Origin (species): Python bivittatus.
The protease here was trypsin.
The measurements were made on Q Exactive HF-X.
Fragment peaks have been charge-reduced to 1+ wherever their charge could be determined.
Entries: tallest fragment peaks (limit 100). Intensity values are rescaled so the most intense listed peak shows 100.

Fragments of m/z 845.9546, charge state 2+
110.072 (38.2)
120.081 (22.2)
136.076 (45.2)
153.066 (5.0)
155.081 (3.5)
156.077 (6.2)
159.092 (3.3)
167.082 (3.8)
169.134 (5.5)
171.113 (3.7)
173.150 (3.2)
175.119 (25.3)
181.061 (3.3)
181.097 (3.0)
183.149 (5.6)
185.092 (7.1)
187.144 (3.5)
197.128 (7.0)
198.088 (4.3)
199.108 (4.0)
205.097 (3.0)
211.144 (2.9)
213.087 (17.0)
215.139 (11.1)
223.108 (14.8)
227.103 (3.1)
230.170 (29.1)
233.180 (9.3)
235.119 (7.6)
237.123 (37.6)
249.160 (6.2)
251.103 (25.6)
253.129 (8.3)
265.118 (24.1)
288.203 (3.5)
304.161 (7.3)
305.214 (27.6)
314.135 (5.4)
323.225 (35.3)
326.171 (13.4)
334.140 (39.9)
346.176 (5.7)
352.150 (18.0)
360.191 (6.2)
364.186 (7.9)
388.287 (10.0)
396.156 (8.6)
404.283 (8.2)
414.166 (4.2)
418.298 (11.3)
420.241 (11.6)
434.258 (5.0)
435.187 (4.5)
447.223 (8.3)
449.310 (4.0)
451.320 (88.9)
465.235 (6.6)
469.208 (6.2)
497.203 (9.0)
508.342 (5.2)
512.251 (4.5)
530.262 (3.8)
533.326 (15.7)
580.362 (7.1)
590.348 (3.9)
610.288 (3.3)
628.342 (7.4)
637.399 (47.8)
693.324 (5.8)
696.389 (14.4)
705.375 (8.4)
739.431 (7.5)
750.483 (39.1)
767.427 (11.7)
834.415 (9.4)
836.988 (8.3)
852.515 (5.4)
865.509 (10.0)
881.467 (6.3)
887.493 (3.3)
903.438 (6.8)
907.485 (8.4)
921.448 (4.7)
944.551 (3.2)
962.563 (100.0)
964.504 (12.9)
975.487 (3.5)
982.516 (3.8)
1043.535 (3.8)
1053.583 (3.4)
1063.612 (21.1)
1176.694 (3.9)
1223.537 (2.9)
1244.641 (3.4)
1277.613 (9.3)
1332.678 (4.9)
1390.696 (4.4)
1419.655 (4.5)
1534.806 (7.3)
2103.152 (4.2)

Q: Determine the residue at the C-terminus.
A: Lysine (K)

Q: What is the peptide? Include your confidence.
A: TYSYLTPDLWK(tmtpro)
P(correct): 99%

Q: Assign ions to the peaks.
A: 136.076: imm Y | 159.092: imm W | 171.113: internal TP-CO | 181.097: internal TP-H2O | 185.092: internal PD-CO | 187.144: internal LT-CO | 197.128: internal LT-H2O | 199.108: internal TP | 213.087: internal PD | 215.139: internal LT | 223.108: internal YS-CO | 237.123: a2 | 251.103: internal YS | 265.118: b2 | 305.214: whole tag | 314.135: internal TPD | 326.171: internal PDL | 334.140: b3-H2O | 346.176: internal SYL-H2O | 352.150: b3 | 364.186: internal SYL | 396.156: internal YSY-H2O | 414.166: internal YSY | 451.320: y1 | 465.235: internal SYLT | 497.203: b4-H2O | 512.251: internal PDLW | 610.288: b5-H2O | 637.399: y2 | 750.483: y3 | 865.509: y4 | 944.551: y5-H2O | 962.563: y5 | 1063.612: y6 | 1176.694: y7